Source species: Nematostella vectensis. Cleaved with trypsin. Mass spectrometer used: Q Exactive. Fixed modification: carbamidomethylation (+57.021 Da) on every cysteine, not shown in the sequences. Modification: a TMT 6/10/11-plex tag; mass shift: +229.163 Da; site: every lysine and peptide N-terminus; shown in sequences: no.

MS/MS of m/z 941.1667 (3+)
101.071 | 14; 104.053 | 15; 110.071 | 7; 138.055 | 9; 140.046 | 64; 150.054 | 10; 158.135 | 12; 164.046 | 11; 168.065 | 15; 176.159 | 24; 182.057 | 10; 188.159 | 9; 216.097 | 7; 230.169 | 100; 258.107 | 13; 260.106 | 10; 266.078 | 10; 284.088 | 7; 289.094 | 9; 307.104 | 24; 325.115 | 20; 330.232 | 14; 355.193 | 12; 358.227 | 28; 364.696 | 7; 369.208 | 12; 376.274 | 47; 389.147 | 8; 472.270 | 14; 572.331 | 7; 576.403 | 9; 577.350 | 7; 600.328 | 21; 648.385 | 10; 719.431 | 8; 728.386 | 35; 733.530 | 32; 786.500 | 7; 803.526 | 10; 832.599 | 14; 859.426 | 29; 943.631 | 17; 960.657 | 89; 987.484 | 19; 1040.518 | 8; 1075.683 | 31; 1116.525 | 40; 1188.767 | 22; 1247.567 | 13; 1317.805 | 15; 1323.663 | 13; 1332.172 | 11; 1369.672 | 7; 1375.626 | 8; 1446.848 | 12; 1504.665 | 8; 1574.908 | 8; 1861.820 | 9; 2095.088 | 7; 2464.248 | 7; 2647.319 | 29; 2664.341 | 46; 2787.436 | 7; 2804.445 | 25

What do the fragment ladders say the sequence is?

From precursor m/z 941.1667 and charge 3+, the neutral mass comes to 2820.478 Da.

The y series goes from the C-terminus, and its starting value is water plus a proton (19.018):
y1 376.274: +357.256 = K(+229.16)
y2 733.530: +357.256 = K(+229.16)
y3 832.599: +99.069 = V
y4 960.657: +128.058 = Q
y5 1075.683: +115.026 = D
y6 1188.767: +113.084 = L/I
y7 1317.805: +129.038 = E
y8 1446.848: +129.043 = E
y9 1574.908: +128.060 = Q
y? 2464.248: +889.340 = a stretch of undetermined residues
From the final y ion to the full peptide (MH+): 357.24 = Q with the terminal +229.16

b series (read from the N-terminus; start 1.007, a proton):
b1 358.227: +357.220 = Q with the terminal +229.16
b2 472.270: +114.043 = N
b3 600.328: +128.058 = Q
b4 728.386: +128.058 = Q
b5 859.426: +131.040 = M
b6 987.484: +128.058 = Q
b7 1116.525: +129.041 = E
b8 1247.567: +131.042 = M
b9 1375.626: +128.059 = Q
b10 1504.665: +129.039 = E
b? 1861.820: +357.155 = a stretch of undetermined residues

The sequence assigned to this spectrum is QNQQMQEMQEELDQVKK, and its computed mass is 2820.472 Da. The ladders do not distinguish L from I.

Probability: 99%
Peak annotations:
cleaved tag: 230.169
y4: 960.657
y1: 376.274
b7: 1116.525
b4: 728.386
y2: 733.530
y5: 1075.683
b5: 859.426
b1: 358.227
y6: 1188.767
b3: 600.328
b6: 987.484
y4-NH3: 943.631
y7: 1317.805
imm(M): 104.053
y3: 832.599
b2: 472.270
a1: 330.232
imm(Q): 101.071
internal-QE: 258.107
b8: 1247.567
y8: 1446.848
internal-QM: 260.106
b13: 1861.820
y9: 1574.908
internal-MQE: 389.147
b10: 1504.665
b9: 1375.626
a3: 572.331
y16: 2464.248